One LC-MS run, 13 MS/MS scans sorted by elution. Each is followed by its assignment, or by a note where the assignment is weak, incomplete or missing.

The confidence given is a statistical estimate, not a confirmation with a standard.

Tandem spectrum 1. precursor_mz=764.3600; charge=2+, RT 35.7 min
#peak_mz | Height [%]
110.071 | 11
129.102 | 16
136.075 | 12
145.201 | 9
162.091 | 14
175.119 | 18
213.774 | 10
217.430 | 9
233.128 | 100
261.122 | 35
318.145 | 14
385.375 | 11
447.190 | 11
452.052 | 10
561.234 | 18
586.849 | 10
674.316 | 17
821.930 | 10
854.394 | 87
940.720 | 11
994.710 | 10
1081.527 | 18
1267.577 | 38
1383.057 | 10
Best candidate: (+26)-AYGENIGYSEKDR
Reliability: moderate
Fragment matches: 136.075 is immonium Y, 175.119 is y1, 233.128 is a2, 261.122 is b2, 318.145 is b3, 447.190 is b4, 561.234 is b5, 674.316 is b6, 854.394 is y7, 1081.527 is y9, 1267.577 is y11

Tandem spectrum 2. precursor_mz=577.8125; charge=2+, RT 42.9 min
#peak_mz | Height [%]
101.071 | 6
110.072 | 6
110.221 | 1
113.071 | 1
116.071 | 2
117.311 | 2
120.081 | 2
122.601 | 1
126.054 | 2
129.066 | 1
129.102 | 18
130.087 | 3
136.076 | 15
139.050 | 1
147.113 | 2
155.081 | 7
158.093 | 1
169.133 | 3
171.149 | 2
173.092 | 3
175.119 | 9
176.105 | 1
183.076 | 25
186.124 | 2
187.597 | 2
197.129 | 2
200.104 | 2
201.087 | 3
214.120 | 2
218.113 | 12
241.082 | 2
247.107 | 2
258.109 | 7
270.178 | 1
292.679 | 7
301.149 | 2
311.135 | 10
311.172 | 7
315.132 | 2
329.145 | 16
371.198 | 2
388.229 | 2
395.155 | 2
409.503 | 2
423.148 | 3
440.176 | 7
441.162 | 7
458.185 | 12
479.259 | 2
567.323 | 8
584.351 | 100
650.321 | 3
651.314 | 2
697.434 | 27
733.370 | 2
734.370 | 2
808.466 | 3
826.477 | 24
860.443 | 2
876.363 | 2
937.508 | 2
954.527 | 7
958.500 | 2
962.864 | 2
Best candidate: (ac)-TGQEIPVNVR
Reliability: high
Precursor mass error: +1.1 ppm
Fragment matches: 101.071 is immonium Q, 116.071 is a1, 158.093 is y1-NH3, 169.133 is internal PV-CO, 173.092 is a2, 175.119 is y1, 183.076 is b2-H2O, 186.124 is internal VN-CO, 197.129 is internal PV, 201.087 is b2, 214.120 is internal VN, 258.109 is internal QE, 292.679 is y5^2+, 301.149 is a3, 311.135 is b3-H2O, 311.172 is internal PVN, 315.132 is internal GQE, 329.145 is b3, 388.229 is y3, 440.176 is b4-H2O, 441.162 is b4-NH3, 458.185 is b4, 567.323 is y5-NH3, 584.351 is y5, 697.434 is y6, 808.466 is y7-H2O, 826.477 is y7, 937.508 is y8-NH3, 954.527 is y8

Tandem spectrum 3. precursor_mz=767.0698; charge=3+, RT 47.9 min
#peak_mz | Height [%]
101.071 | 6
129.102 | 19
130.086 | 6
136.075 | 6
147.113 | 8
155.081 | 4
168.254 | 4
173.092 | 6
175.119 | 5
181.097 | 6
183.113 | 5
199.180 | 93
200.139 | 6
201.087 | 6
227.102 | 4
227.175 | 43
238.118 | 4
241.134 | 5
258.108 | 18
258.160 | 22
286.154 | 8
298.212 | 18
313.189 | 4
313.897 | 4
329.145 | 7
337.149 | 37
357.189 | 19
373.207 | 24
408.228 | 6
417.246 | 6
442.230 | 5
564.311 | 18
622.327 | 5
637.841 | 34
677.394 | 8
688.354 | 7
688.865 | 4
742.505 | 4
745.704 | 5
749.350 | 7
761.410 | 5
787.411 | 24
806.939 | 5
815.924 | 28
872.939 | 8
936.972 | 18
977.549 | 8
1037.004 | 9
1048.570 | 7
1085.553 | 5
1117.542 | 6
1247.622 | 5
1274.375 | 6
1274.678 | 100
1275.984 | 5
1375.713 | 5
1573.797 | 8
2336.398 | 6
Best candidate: IIAEGANGPTTPEAD(cam)KIFLER
Reliability: low
Alternatives: IIAEGANGPTTPEADK(cam)IFLER, very low
Positional isomers that this scan does not fully resolve.
Fragment matches (best match): 155.081 is internal GP, 173.092 is internal AE-CO, 175.119 is y1, 199.180 is a2, 201.087 is internal AE, 227.102 is internal PE, 227.175 is b2, 258.108 is internal AEG, 286.154 is y2-H2O, 298.212 is b3, 329.145 is internal AEGA, 417.246 is y3, 564.311 is y4, 637.841 is y10^2+, 677.394 is y5, 688.354 is y11^2+, 787.411 is y13^2+, 815.924 is y14^2+, 872.939 is y15^2+, 936.972 is y17^2+, 977.549 is y7, 1037.004 is y19^2+, 1048.570 is y8, 1274.678 is y10, 1375.713 is y11, 1573.797 is y13

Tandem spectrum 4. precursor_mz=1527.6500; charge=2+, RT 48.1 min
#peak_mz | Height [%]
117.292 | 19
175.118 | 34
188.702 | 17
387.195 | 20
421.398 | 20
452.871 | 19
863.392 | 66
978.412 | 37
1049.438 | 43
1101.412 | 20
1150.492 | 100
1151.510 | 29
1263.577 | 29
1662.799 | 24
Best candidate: YGSGQQC(cam)C(cam)YTADGTQLLTADSSGGSTPDR picked at isotope +1
Reliability: high
Fragment matches: 175.118 is y1, 387.195 is y3, 863.392 is y9, 978.412 is y10, 1049.438 is y11, 1150.492 is y12, 1263.577 is y13, 1662.799 is y17

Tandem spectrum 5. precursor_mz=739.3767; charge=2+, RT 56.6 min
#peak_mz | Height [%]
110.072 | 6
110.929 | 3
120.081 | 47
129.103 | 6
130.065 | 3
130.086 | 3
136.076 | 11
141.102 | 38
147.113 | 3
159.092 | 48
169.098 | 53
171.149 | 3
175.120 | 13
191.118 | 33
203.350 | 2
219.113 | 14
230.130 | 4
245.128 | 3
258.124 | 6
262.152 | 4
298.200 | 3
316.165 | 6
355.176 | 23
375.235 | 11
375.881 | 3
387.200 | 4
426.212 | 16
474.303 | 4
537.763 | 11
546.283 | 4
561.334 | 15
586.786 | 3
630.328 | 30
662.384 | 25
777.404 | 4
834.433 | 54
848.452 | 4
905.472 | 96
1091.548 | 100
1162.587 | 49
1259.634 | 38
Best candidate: AFPAWAD(cam)TSVLSR
Reliability: moderate
Fragment matches: 120.081 is immonium F, 141.102 is internal PA-CO, 159.092 is immonium W, 169.098 is internal PA, 175.120 is y1, 191.118 is a2, 219.113 is b2, 230.130 is internal AW-CO, 245.128 is y2-NH3, 258.124 is internal AW, 262.152 is y2, 316.165 is b3, 355.176 is internal PAW, 375.235 is y3, 387.200 is b4, 426.212 is internal PAWA, 474.303 is y4, 537.763 is y9-NH3^2+, 546.283 is y9^2+, 561.334 is y5, 630.328 is y11^2+, 662.384 is y6, 834.433 is y7, 905.472 is y8, 1091.548 is y9, 1162.587 is y10, 1259.634 is y11

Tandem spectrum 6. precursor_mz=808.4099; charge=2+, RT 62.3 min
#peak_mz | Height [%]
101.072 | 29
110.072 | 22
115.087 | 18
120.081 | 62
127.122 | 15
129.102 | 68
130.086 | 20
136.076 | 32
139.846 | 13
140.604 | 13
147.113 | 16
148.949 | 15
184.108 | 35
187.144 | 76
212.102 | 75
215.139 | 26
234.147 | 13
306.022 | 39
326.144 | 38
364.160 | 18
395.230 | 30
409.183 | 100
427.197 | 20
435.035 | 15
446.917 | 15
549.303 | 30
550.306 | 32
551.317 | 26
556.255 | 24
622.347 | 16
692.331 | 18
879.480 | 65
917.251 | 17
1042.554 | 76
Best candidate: (+26)-ANNTFYGLSAGVFTK
Reliability: high
Precursor mass error: +0.6 ppm
Fragment matches: 120.081 is immonium F, 129.102 is y1-H2O, 130.086 is y1-NH3, 136.076 is immonium Y, 147.113 is y1, 184.108 is a2, 212.102 is b2, 326.144 is b3, 395.230 is y3, 409.183 is b4-H2O, 427.197 is b4, 551.317 is y5, 556.255 is b5-H2O, 622.347 is y6, 879.480 is y9, 1042.554 is y10

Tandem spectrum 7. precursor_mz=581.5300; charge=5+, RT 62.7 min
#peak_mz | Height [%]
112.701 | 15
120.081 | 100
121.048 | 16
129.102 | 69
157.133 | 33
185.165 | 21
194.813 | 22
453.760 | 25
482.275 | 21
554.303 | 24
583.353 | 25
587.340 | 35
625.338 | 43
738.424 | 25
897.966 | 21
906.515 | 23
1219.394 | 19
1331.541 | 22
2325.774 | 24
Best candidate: GGLKLNPNFLVDFGKEPLGPALAHELR picked at isotope +1
Reliability: moderate
Alternatives: GGLKLNPN(deam)FLVDFGKEPLGPALAHELR, very low
Either deamidation, or the instrument picked a heavier isotope.
Fragment matches (best match): 120.081 is immonium F, 453.760 is y8^2+, 482.275 is y9^2+, 554.303 is y4, 583.353 is b6, 587.340 is y11^2+, 625.338 is y5, 738.424 is y6, 906.515 is y8

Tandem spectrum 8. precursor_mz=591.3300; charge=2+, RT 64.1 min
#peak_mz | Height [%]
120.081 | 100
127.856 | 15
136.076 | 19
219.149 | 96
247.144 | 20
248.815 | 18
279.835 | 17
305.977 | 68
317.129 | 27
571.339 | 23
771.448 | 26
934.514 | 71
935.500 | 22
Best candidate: FVYSLLWPR picked at isotope +1
Reliability: high
Fragment matches: 120.081 is immonium F, 136.076 is immonium Y, 219.149 is a2, 247.144 is b2, 571.339 is y4, 771.448 is y6, 934.514 is y7

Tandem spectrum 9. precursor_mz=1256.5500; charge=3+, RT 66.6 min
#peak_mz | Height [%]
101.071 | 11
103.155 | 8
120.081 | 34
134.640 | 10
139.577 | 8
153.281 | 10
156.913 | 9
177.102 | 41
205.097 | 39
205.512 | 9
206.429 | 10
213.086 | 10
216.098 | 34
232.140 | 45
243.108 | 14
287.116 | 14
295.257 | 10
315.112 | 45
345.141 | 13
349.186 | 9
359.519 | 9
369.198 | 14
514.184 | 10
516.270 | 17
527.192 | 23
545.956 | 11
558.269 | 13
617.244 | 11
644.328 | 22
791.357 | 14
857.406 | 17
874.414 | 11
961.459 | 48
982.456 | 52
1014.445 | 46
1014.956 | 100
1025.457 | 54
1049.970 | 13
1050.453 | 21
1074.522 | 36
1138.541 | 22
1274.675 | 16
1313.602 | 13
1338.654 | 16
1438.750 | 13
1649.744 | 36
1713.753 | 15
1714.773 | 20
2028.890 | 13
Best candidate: GFSQEELETC(cam)MINQAPGC(cam)PDYSILSFM(ox)GAFHGR picked at isotope +2
Reliability: low
Alternatives: GFSQEELETC(cam)MIN(deam)QAPGC(cam)PDYSILSFM(ox)GAFHGR picked at isotope +1, very low; GFSQEELETC(cam)MINQ(deam)APGC(cam)PDYSILSFM(ox)GAFHGR picked at isotope +1, very low; GFSQ(deam)EELETC(cam)MINQAPGC(cam)PDYSILSFM(ox)GAFHGR picked at isotope +1, very low
Either deamidation, or the instrument picked a heavier isotope.
Fragment matches (best match): 101.071 is immonium Q, 120.081 is immonium F, 177.102 is a2, 205.097 is b2, 232.140 is y2, 315.112 is internal PGC(cam), 345.141 is internal SQE, 369.198 is y3, 516.270 is y4, 527.192 is internal PGC(cam)PD, 644.328 is y6, 791.357 is b7, 857.406 is y15^2+, 961.459 is y9-CH4SO, 982.456 is y18-CH4SO^2+, 1014.445 is y18^2+, 1014.956 is y18^2+ M+1, 1025.457 is y9, 1049.970 is y19^2+, 1138.541 is y10, 1338.654 is y12

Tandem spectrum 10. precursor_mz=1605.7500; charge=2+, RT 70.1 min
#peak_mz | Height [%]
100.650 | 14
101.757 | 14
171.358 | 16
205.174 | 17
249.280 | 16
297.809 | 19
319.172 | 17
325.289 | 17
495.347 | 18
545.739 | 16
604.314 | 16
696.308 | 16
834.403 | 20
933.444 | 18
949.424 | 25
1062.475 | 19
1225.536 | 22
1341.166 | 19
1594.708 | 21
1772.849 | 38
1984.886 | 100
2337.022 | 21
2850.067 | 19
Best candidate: KSDLFQDDLYPDTAGPEAALEAEEWVSGR picked at isotope +1
Reliability: high
Fragment matches: 319.172 is y3, 604.314 is y5, 834.403 is b7, 933.444 is y8, 949.424 is b8, 1062.475 is y9, 1772.849 is y17, 1984.886 is y19

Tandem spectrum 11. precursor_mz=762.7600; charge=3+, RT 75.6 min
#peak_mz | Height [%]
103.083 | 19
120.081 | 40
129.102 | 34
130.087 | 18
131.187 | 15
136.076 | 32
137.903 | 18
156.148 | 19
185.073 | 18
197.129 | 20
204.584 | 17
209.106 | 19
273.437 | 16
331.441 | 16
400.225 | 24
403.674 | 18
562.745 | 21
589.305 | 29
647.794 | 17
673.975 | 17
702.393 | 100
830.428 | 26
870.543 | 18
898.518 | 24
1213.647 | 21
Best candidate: (ac)-RYNIIPVLSDILQESVKEK
Reliability: very low
Fragment matches: 129.102 is y1-H2O, 130.087 is y1-NH3, 136.076 is immonium Y, 197.129 is internal PV, 400.225 is b6^2+, 589.305 is b4, 702.393 is b5, 830.428 is y7-NH3, 898.518 is b7, 1213.647 is b10

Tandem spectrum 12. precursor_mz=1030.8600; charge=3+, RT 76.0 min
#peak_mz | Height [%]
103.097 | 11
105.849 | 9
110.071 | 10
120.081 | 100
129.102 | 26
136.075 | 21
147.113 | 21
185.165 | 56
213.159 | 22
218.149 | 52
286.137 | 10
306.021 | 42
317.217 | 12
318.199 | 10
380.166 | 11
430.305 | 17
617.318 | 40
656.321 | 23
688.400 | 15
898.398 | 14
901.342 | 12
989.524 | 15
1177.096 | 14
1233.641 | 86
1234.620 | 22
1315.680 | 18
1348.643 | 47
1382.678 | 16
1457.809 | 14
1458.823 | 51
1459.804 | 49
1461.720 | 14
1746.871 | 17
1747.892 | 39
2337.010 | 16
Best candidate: LVEYLKESSFDAVFLDPFDNC(cam)GLIVAK picked at isotope +1
Reliability: high
Fragment matches: 120.081 is immonium F, 129.102 is y1-H2O, 136.075 is immonium Y, 147.113 is y1, 185.165 is a2, 213.159 is b2, 218.149 is y2, 286.137 is internal DAV, 317.217 is y3, 430.305 is y4, 617.318 is y11^2+, 656.321 is b11^2+, 989.524 is y9, 1233.641 is y11, 1348.643 is y12, 1382.678 is b12, 1461.720 is y13

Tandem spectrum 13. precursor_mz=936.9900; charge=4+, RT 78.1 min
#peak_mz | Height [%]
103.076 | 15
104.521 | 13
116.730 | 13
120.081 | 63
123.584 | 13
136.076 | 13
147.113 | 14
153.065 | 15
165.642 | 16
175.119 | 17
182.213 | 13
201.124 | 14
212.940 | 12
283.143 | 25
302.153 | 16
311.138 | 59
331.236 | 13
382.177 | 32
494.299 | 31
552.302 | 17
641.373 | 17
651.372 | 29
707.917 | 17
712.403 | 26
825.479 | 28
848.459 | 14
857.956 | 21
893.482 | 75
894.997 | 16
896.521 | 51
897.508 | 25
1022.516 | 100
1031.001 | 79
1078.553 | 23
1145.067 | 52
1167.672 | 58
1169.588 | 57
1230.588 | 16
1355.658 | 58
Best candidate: AALQESRPLHVVLGNEAC(cam)DLDSTVSALALAFYLAK picked at isotope +2
Reliability: high
Fragment matches: 120.081 is immonium F, 136.076 is immonium Y, 147.113 is y1, 201.124 is y2-NH3, 283.143 is internal FY-CO, 311.138 is internal FY, 331.236 is y3, 382.177 is internal AFY, 494.299 is y4, 552.302 is b10^2+, 641.373 is y5, 651.372 is b12^2+, 707.917 is b13^2+, 712.403 is y6, 825.479 is y7, 857.956 is b16^2+, 893.482 is b17^2+, 896.521 is y8, 1022.516 is b19-NH3^2+, 1031.001 is b19^2+, 1078.553 is b20-H2O^2+, 1145.067 is b21^2+, 1167.672 is y11, 1230.588 is b23-NH3^2+

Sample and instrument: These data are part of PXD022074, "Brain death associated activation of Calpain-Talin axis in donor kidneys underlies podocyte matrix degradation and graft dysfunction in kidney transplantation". Sampled organism(s): Homo sapiens. Recorded for this sample: run type: fraction series; material: kidney cortex biopsy, pooled; fraction: gel slice 13. The proteins had been digested by trypsin. Acquisition instrument: Q Exactive HF.